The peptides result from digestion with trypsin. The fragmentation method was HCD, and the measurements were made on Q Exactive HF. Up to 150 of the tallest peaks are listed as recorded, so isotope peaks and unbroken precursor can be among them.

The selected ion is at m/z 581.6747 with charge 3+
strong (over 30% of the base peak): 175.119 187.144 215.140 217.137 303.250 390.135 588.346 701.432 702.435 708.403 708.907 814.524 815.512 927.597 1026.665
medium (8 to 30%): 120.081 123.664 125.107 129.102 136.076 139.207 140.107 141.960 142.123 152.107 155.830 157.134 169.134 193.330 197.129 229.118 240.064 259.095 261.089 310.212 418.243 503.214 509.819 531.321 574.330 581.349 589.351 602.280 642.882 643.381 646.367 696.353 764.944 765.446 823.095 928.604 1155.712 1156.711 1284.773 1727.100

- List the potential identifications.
  LTLMEEVLLLGLKDR
Estimated confidence: confident, 99%

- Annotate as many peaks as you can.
  588.346 is y5, 701.432 is y6, 927.597 is y8, 187.144 is a2, 814.524 is y7, 215.140 is b2, 1026.665 is y9, 175.119 is y1, 708.403 is y12++, 708.907 is y12++ iso1, 702.435 is y6 iso1, 390.135 is int MEE, 928.604 is y8 iso1, 1155.712 is y10, 310.212 is b3-H2O, 589.351 is y5 iso1, 197.129 is b2-H2O, 765.446 is y13++ iso1, 261.089 is int ME, 1284.773 is y11, 642.882 is y11++, 643.381 is y11++ iso1, 418.243 is y3, 764.944 is y13++, 259.095 is int EE, 531.321 is y4, 1156.711 is y10 iso1, 229.118 is int EV

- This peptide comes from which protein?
  Golgi phosphoprotein 3 (GOLPH3, Q9H4A6), residues 60 to 74.

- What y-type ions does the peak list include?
  y1, y3, y4, y5, y6, y7, y8, y9, y10, y11, y12 and y13.